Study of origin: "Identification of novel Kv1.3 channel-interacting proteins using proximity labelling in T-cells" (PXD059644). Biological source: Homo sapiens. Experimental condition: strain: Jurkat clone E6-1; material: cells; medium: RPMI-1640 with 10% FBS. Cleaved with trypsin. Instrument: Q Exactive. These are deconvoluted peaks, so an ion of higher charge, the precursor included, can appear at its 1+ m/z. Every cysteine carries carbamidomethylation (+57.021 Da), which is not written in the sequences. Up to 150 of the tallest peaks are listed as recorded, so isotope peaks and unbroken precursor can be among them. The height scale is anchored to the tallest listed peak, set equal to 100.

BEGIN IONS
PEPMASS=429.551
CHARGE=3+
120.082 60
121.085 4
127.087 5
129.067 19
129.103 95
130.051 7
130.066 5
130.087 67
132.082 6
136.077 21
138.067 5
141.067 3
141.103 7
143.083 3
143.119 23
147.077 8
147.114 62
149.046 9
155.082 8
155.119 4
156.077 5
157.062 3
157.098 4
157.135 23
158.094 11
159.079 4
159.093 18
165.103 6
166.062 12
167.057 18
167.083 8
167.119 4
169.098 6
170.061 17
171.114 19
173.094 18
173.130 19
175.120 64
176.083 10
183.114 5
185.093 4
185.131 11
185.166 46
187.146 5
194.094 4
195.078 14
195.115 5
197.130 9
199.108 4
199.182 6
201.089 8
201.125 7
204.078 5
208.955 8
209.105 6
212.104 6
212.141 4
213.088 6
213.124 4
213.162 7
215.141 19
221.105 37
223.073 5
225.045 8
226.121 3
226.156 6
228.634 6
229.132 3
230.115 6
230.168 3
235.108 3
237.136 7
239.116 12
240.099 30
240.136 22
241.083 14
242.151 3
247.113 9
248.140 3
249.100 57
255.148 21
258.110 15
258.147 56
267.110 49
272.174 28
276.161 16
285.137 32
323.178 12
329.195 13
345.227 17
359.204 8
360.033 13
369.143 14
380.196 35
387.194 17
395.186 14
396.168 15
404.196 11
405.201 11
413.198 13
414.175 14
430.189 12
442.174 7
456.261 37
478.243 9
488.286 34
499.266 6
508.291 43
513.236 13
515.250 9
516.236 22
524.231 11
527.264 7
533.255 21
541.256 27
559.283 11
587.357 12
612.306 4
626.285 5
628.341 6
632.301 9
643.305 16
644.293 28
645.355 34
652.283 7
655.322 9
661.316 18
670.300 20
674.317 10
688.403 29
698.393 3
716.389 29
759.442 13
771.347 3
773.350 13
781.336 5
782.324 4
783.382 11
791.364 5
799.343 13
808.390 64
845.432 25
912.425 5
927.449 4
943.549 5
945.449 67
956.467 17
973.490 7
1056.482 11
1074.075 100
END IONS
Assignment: VLEHFQQEEK
Estimated probability: 99%
PTMs: none
Formula: C57H87N15O19
Calculated monoisotopic mass: 1285.6303 Da
Backbone bonds with an ion: 8 of 9
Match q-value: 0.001
Precursor neutral mass: 1285.631 Da
Specificity: one end was not made by the enzyme
Order taken from the database: V1-L2
Peaks accounted for: 147.114: y1, 276.161: y2, 405.201: y3, 533.255: y4, 661.316: y5, 808.390: y6, 945.449: y7, 213.162: b2, 240.136: b4++, 129.103: y1-H2O, 130.087: y1-NH3, 258.147: y2-H2O, 387.194: y3-H2O, 515.250: y4-H2O, 516.236: y4-NH3, 643.305: y5-H2O, 644.293: y5-NH3, 791.364: y6-NH3, 1056.482: y8-H2O, 185.166: a2, 380.196: int. LEH, 404.196: int. FQQ, 413.198: int. HFQ, 527.264: int. LEHF, 541.256: int. HFQQ, 120.082: imm(F), 121.085: imm(F) 13C